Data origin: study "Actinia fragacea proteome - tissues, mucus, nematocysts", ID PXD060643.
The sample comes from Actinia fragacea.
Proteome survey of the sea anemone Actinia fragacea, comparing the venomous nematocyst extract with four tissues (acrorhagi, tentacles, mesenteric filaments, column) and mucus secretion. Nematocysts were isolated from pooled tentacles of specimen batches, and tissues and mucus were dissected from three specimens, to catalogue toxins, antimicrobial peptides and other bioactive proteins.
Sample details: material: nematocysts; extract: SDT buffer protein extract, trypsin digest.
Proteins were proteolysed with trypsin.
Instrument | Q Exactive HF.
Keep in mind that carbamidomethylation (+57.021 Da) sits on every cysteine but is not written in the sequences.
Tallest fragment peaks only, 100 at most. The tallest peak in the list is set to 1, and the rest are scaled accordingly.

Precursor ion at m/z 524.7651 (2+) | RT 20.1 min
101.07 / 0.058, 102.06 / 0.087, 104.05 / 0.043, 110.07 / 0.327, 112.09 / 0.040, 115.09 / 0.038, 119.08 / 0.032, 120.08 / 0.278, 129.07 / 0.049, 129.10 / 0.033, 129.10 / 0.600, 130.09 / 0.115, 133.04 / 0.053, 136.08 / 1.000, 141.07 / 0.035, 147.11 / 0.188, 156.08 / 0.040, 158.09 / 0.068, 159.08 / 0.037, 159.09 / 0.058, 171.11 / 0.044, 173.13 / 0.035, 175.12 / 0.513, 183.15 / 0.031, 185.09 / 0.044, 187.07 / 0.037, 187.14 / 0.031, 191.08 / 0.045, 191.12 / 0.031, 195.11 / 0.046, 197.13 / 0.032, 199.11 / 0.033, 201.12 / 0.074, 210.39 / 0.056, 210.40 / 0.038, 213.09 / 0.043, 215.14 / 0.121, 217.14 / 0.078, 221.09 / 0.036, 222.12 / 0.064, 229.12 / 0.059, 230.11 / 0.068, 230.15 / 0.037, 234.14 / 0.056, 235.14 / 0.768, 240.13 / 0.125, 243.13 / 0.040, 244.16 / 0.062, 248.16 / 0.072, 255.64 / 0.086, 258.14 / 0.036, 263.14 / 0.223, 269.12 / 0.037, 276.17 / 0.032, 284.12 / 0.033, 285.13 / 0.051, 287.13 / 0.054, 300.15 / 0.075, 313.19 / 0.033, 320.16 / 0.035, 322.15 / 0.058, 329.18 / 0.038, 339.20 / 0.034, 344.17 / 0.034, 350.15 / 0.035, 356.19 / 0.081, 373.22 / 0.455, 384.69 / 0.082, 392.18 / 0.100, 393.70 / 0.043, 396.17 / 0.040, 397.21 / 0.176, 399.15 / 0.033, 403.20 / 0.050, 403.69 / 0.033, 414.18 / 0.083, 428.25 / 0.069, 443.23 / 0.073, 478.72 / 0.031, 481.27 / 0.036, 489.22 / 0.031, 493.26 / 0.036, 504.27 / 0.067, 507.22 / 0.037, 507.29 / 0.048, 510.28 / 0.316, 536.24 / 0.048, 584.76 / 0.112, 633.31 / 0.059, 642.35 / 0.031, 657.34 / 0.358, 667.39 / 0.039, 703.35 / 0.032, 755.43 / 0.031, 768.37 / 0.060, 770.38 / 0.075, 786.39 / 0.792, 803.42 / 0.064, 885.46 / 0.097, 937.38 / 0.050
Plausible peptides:
1. YVEFHPTR (confident)
Calculated monoisotopic mass: 1047.5138 Da | Intensity explained: 60% | Bond coverage: 7 of 7 | Residues the ladder does not order: none
Peak assignments: 175.12 y1+; 276.17 y2+; 373.22 y3+; 510.28 y4+; 255.64 y4++; 657.34 y5+; 329.18 y5++; 786.39 y6+; 393.70 y6++; 885.46 y7+; 443.23 y7++; 263.14 b2+; 392.18 b3+; 158.09 y1-NH3+; 356.19 y3-NH3+; 768.37 y6-H2O+; 384.69 y6-H2O++; 235.14 a2+; 171.11 int(PT-CO); 199.11 int(PT); 201.12 int(VE-CO); 229.12 int(VE); 285.13 int(FH); 396.17 int(EFH-H2O); 414.18 int(EFH); 102.06 imm(E); 110.07 imm(H); 112.09 imm(R-NH3); 120.08 imm(F); 136.08 imm(Y)